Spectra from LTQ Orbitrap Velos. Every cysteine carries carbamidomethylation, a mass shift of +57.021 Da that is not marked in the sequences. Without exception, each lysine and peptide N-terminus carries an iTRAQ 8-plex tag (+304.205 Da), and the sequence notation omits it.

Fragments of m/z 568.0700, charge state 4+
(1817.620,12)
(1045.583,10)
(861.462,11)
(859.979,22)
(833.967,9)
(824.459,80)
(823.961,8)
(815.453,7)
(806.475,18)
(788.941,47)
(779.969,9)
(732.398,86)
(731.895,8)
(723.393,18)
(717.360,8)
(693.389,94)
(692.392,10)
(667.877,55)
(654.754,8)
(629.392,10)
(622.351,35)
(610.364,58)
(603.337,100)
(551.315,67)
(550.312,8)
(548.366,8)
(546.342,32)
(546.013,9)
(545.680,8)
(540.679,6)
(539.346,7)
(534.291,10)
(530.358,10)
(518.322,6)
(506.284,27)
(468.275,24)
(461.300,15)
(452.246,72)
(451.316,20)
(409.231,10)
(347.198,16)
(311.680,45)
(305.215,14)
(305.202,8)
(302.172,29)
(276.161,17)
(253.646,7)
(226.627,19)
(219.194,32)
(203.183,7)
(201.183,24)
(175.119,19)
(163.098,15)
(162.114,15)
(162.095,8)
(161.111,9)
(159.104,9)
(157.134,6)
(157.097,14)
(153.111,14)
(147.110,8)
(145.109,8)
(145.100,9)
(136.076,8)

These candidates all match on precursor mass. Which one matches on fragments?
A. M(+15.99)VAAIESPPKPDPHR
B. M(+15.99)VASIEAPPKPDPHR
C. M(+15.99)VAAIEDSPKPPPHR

M(+15.99)VAAIEDSPKPPPHR, candidate C. Matched b and y ions stand at 12 for A, 7 for B and 19 for C.

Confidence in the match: firm, 99%
Fragment matches: 175.119 -> y1, 253.646 -> y4++, 302.172 -> y5++, 305.215 -> intact tag, 409.231 -> y3, 452.246 -> b1, 506.284 -> y4, 518.322 -> y6++, 530.358 -> int(PK), 551.315 -> b2, 603.337 -> y5, 610.364 -> y8++, 622.351 -> b3, 629.392 -> b4-CH4SO, 667.877 -> y9++, 693.389 -> b4, 723.393 -> y10-H2O++, 732.398 -> y10++, 788.941 -> y11++, 806.475 -> b5, 815.453 -> y12-H2O++, 824.459 -> y12++, 833.967 -> b10++, 859.979 -> y13++